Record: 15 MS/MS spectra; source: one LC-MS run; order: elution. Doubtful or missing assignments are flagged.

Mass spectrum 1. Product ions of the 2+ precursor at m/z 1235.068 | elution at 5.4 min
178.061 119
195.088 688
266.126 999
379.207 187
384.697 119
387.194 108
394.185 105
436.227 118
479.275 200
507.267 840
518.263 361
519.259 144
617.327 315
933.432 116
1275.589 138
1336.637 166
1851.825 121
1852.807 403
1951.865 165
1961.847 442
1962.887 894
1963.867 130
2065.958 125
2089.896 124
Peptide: GHAIGAPGHEEHAAAEAEDVNQEK as its M+2 isotope - moderate, 65%; alternatively GHAIGAPGHEEHAAAEAEDVN[Deamidated]QEK as its M+1 isotope - very weak, 15%; alternatively GHAIGAPGHEEHAAAEAEDVNQ[Deamidated]EK as its M+1 isotope - very weak, 10%
Source protein: F0F1 ATP synthase subunit alpha (atpA, A0ACD4B1R8)
Protein positions: 516-539
Fragment annotation (top candidate):
mz,ion
195.09,b2
266.13,b3
379.21,b4
387.19,y3-17
436.23,b5
479.28,a6
507.27,b6
518.26,y4
617.33,y5

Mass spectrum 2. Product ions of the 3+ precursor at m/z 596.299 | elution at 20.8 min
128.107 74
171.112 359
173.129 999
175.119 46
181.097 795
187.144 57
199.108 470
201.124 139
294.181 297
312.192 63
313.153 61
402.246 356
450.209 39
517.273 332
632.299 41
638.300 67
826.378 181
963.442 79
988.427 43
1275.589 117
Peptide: SIPTLPSGAHGHDN[Deamidated]NIR - strong, 95%; alternatively SIPTLPSGAHGHDNN[Deamidated]IR - very weak, 5%
Explained intensity: 96%
Source protein: Transcription termination factor Rho (rho, A0A4Y4B8I8)
Protein positions: 620-636
Fragment annotation (top candidate):
mz,ion
171.11,PT-28 internal
173.13,a2
175.12,y1
181.10,PT-18 internal
199.11,PT internal
201.12,b2
294.18,IPT-18 internal
312.19,IPT internal
313.15,PSGA internal
402.25,y3
450.21,PSGAH internal
517.27,y4
632.30,y5
638.30,y12^2
826.38,y7
963.44,y8
1275.59,y12

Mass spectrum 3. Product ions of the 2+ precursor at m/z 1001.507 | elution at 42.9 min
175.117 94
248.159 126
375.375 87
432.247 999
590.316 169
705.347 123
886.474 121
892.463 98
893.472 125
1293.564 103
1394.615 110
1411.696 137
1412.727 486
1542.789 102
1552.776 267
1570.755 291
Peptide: GDRIHAIESFGIDGTPSTK as its M+1 isotope - strong, 90%
Explained intensity: 52%
Source protein: Large ribosomal subunit protein uL4 (rplD, A0A4Y4B138)
Protein positions: 124-142
Fragment annotation:
mz,ion
248.16,y2
432.25,y4
590.32,y6
705.35,y7
892.46,b8
893.47,b8 13C
1411.70,b13

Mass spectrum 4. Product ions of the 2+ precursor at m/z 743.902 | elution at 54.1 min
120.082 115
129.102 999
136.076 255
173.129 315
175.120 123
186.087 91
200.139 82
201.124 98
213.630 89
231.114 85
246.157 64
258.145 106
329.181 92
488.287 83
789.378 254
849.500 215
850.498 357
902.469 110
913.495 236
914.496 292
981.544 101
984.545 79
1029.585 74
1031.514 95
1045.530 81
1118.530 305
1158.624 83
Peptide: TVGAIMPVNM[Oxidation]PLAR as its M+1 isotope - strong, 90%
Explained intensity: 39%
Fragment annotation:
mz,ion
173.13,a2
175.12,y1
201.12,b2
246.16,y2
258.15,b3
329.18,b4
849.50,y8-64
850.50,y8-64 13C
913.50,y8
914.50,y8 13C

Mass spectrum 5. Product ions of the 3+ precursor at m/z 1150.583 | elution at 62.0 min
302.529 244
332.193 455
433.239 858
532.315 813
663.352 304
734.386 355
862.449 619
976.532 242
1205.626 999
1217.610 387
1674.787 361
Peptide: KAGFKPDVQYAPASNTVAEQQNQIQAMVTGGAK as its M+2 isotope - weak, 45%; alternatively KAGFKPDVQYAPASN[Deamidated]TVAEQQNQIQAMVTGGAK as its M+1 isotope - very weak, 15%; alternatively KAGFKPDVQYAPASNTVAEQQN[Deamidated]QIQAMVTGGAK as its M+1 isotope - very weak, 10%; alternatively KAGFKPDVQYAPASNTVAEQQ[Deamidated]NQIQAMVTGGAK as its M+1 isotope - very weak, 10%; alternatively something else - very weak, 20%
Fragment annotation (top candidate):
mz,ion
332.19,y4
433.24,y5
532.32,b5
663.35,y7
734.39,y8
862.45,y9
1205.63,b11
1217.61,y12

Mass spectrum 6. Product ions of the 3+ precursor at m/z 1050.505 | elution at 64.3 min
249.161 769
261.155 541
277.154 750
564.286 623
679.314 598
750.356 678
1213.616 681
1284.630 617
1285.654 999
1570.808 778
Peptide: LYTESLVGRGDITEQEYDEAKADFQNR as its M+2 isotope - weak, 60%; alternatively something else - weak, 40%
Fragment annotation:
mz,ion
249.16,a2
277.15,b2
564.29,y4
679.31,y5
750.36,y6

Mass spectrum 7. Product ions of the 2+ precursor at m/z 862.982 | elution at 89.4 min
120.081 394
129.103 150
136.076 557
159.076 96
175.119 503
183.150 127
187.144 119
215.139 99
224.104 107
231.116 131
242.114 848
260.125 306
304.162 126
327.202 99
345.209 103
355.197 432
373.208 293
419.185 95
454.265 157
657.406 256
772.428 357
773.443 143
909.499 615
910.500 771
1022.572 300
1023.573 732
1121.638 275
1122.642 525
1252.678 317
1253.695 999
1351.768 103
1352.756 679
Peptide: GTTIVMVLHDLNLAAR as its M+1 isotope - very strong, 99%
Explained intensity: 67%
Fragment annotation:
mz,ion
159.08,b2
175.12,y1
187.14,TI-28 internal
215.14,TI internal
231.12,VM internal
242.11,b3-18
260.13,b3
355.20,b4-18
373.21,b4
454.27,b5-18
657.41,y6
772.43,y7
909.50,y8
910.50,y8 13C
1022.57,y9
1023.57,y9 13C
1121.64,y10
1122.64,y10 13C
1252.68,y11
1351.77,y12

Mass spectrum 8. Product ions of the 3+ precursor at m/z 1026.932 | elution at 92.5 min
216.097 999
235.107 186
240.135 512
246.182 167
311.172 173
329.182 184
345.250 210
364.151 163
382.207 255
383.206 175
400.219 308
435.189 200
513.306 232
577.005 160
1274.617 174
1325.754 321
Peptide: SQLALVKDVQKDPVHQIIEHIDLLVVK as its M+1 isotope - strong, 90%
Explained intensity: 64%
Fragment annotation:
mz,ion
216.10,b2
246.18,y2
311.17,b3-18
329.18,b3
345.25,y3
382.21,b4-18
400.22,b4
513.31,b5
1325.75,b12

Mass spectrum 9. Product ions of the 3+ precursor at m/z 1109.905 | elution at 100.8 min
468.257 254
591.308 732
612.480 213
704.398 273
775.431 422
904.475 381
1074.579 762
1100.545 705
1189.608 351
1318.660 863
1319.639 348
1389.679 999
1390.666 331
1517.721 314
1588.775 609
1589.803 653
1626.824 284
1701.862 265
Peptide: SALSHFVSRDPEISVIAQAEDGLEAISTVER as its M+1 isotope - strong, 90%
Explained intensity: 76%
Fragment annotation:
mz,ion
591.31,y5
704.40,y6
775.43,y7
904.48,y8
1074.58,y10
1100.55,b10
1189.61,y11
1318.66,y12
1389.68,y13
1517.72,y14
1588.78,y15
1701.86,y16

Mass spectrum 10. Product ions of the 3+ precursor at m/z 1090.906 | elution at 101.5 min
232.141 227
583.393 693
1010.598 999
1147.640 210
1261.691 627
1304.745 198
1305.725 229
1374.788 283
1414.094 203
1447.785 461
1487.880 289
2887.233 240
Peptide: GSTFTLNNYGGLGVDGSAAIINHPDVAILGIGR as its M+1 isotope - weak, 55%; alternatively something else - weak, 45%
Fragment annotation:
mz,ion
232.14,y2
1010.60,y10
1147.64,y11
1261.69,y12
1374.79,y13
1487.88,y14

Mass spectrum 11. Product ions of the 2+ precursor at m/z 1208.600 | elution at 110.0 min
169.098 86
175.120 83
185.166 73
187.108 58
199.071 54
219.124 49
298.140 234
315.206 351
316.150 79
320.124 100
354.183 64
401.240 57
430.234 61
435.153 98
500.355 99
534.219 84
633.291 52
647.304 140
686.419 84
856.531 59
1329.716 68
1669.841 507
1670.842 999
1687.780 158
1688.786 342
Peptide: VIDGFDVPDEGATQDAVADLLVR as its M+1 isotope - moderate, 70%; alternatively VIDGFDVPEDGATQ[Deamidated]DAVADLIVR - very weak, 10%; alternatively VIDGFDVPEDGATQDAVADLIVR as its M+1 isotope - very weak, 5%
Fragment annotation (top candidate):
mz,ion
175.12,y1
185.17,a2
320.12,DGF internal
435.15,DGFD internal
500.36,y4
647.30,b6
686.42,y6
856.53,y8
1669.84,y16
1670.84,y16 13C

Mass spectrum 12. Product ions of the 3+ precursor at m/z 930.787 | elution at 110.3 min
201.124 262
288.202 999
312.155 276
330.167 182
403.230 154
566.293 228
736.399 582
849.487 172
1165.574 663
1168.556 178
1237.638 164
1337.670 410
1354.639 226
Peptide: VSLDDAWSHVGWVTASNDLGLYDLR as its M+1 isotope - strong, 90%
Explained intensity: 77%
Fragment annotation:
mz,ion
201.12,SL internal
288.20,y2
403.23,y3
566.29,y4
736.40,y6
849.49,y7
1165.57,y10
1337.67,y12

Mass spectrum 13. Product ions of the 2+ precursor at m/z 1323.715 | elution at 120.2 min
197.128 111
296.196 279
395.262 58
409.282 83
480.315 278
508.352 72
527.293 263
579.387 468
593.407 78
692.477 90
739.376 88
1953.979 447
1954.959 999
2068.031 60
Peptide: VPVVLAIPYDVAALEAGEVPDAPSPR as its M+1 isotope - strong, 90%
Explained intensity: 60%
Fragment annotation:
mz,ion
197.13,b2
296.20,b3
395.26,b4
409.28,PVVL internal
508.35,b5
527.29,y5
579.39,b6
593.41,PVVLAI internal
692.48,b7
739.38,y7
1953.98,y19

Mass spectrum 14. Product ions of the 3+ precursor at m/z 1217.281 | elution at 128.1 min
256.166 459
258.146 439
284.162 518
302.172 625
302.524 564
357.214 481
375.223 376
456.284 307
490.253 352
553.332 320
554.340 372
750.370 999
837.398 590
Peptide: TLSLGVVVPDITFELAKNDEDMYLFSPYDVEK as its M+2 isotope - weak, 55%; alternatively something else - weak, 45%
Fragment annotation:
mz,ion
256.17,GVV internal
258.15,y2-18
284.16,b3-18
302.17,b3
357.21,y3-18
375.22,y3
490.25,y4
553.33,b6-18
554.34,b6-18 13C
750.37,y6
837.40,y7

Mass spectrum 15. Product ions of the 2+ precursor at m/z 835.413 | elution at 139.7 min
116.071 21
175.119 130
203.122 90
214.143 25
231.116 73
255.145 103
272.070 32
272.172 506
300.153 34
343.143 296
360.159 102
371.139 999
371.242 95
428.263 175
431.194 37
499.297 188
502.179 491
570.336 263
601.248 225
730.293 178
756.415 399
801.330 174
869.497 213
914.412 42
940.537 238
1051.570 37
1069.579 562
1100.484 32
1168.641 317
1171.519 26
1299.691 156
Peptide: C[Pyro-carbamidomethyl]GAVMVEALWAAGVPR - moderate, 70%; alternatively something else - very weak, 30%
Fragment annotation:
mz,ion
175.12,y1
203.12,VM-28 internal
231.12,VM internal
255.15,y2-17
272.07,b3
272.17,y2
300.15,VEA internal
343.14,a4
360.16,MVE internal
371.14,b4
371.24,y3
428.26,y4
431.19,MVEA internal
499.30,y5
502.18,b5
570.34,y6
601.25,b6
730.29,b7
756.42,y7
801.33,b8
869.50,y8
914.41,b9
940.54,y9
1051.57,y10-18
1069.58,y10
1100.48,b10
1168.64,y11
1171.52,b11
1299.69,y12

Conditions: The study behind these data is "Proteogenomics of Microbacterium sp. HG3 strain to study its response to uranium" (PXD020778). The sample was sourced from Microbacterium sp. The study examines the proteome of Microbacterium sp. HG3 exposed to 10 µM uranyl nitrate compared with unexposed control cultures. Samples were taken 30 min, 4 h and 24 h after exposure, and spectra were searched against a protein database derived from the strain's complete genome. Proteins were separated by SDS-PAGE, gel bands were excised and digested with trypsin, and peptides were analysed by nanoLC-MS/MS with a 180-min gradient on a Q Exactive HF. Experimental condition: strain: HG3. Cleaved with trypsin. Measurements were performed with Q Exactive HF as the instrument.